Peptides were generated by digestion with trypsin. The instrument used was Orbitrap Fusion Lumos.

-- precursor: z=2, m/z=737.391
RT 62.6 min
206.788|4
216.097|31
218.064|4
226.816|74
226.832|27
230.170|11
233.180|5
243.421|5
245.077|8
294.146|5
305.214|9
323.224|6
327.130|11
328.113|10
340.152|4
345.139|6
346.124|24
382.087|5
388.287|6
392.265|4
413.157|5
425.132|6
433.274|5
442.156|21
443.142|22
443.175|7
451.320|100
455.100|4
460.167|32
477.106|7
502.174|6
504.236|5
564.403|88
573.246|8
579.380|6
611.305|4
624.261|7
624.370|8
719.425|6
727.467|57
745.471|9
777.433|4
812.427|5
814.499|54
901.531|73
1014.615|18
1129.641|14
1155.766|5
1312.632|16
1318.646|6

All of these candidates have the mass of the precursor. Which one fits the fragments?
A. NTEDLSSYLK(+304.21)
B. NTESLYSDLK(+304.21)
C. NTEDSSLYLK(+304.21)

Candidate A: NTEDLSSYLK(+304.21). Matches among the b and y ions: 11 for A, 5 for B and 8 for C.

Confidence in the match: secure
Annotated peaks: [(451.32, "y1"), (564.40, "y2"), (727.47, "y3"), (814.50, "y4"), (901.53, "y5"), (1014.62, "y6"), (1129.64, "y7"), (216.10, "b2"), (345.14, "b3"), (460.17, "b4"), (573.25, "b5"), (327.13, "b3-H2O"), (328.11, "b3-NH3"), (442.16, "b4-H2O"), (443.14, "b4-NH3"), (245.08, "internal ED"), (346.12, "internal TED"), (305.21, "intact tag")]